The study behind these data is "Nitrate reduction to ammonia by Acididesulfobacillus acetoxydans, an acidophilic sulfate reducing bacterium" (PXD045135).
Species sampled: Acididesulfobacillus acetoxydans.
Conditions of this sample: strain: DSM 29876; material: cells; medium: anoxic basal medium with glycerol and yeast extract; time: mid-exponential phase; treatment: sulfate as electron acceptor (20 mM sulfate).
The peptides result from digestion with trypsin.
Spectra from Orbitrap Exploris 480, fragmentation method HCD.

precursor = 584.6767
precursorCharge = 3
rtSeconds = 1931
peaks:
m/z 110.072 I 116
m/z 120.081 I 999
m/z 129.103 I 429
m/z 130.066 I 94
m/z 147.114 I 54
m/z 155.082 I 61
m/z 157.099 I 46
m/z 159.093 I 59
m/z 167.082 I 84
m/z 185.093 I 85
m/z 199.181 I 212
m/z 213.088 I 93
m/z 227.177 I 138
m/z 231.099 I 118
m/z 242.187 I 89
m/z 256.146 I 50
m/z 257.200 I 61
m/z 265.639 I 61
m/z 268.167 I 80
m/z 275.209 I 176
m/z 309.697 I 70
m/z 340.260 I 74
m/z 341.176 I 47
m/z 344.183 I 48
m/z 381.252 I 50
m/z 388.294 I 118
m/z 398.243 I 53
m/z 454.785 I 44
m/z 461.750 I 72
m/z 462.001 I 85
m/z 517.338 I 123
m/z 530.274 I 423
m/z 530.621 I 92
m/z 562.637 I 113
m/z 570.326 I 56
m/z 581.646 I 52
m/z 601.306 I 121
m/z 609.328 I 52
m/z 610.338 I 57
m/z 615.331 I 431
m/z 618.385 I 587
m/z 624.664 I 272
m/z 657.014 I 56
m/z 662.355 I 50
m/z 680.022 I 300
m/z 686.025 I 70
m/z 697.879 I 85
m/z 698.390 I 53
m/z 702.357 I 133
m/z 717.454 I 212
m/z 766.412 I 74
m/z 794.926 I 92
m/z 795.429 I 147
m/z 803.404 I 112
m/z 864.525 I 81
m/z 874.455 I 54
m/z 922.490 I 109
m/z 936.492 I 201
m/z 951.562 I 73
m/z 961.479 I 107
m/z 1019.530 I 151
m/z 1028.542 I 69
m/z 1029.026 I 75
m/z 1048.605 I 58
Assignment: LILAPGLLSATTAPNSGR - good
Modifications: none
Calculated monoisotopic mass: 1750.9941 Da
Error: +8.1 ppm
Matched intensity: 18%
Bond coverage: 8 of 17
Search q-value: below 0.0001
Protein match: Aldehyde ferredoxin oxidoreductase (DEACI_1412, A0A8S0WN67)
Protein positions: 52-69
Species: Acididesulfobacillus acetoxydans
Measured neutral mass: 1751.008 Da
Order not shown by the fragments: A4-L8, P14-R18
Fragment matches: 199.181 a2, 227.177 b2, 265.639 y5^2, 340.260 b3, 530.274 y5, 601.306 y6, 662.355 y14-H2O^2, 697.879 y15-H2O^2, 702.357 y7, 803.404 y8, 874.455 y9, 961.479 y10